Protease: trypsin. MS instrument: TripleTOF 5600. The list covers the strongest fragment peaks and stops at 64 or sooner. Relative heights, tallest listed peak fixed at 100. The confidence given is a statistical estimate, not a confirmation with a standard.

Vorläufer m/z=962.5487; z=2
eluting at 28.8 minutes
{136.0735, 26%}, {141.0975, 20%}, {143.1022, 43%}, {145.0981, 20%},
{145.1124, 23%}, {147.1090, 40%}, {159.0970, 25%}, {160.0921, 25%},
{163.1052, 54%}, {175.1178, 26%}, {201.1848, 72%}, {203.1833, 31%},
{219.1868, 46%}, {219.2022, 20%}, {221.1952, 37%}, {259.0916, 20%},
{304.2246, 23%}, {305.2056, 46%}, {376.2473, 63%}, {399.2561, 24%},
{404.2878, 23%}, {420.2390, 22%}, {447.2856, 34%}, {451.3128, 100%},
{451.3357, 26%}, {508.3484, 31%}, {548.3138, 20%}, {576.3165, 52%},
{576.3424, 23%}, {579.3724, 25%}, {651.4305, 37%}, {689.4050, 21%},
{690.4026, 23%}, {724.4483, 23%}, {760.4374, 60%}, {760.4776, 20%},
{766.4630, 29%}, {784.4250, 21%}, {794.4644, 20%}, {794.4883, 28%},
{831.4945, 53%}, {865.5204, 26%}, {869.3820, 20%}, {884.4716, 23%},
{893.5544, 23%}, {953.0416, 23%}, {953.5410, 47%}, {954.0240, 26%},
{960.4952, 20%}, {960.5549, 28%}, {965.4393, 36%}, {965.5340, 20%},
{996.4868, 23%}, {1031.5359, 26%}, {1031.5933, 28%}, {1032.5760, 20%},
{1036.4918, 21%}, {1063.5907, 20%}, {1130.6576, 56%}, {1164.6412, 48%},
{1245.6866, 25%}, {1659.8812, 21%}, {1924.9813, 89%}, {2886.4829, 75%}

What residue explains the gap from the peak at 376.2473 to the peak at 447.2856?
Observed difference: 71.0383. Matching residue: alanine (A). Residue mass: 71.0371.

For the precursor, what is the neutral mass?
1923.083 Da = 2 × (m/z − 1.00728).

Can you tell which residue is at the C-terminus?
Lysine, i.e. K.

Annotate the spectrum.
376.2473 b1, 447.2856 b2, 451.3128 y1, 508.3484 y2, 576.3165 b3, 579.3724 y3, 689.4050 b4, 690.4026 y4-NH3, 760.4374 b5, 794.4644 y5, 831.4945 b6, 953.5410 precursor-H2O²⁺, 954.0240 precursor-NH3²⁺, 1130.6576 b9, 1164.6412 y9

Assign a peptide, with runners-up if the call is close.
(itraq8)-AAELAAEAVSQAGK(itraq8)
ID confidence: 0.99

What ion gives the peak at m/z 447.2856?
The peak at m/z 447.2856 is b2: the first 2 residues (AA), charge 1+.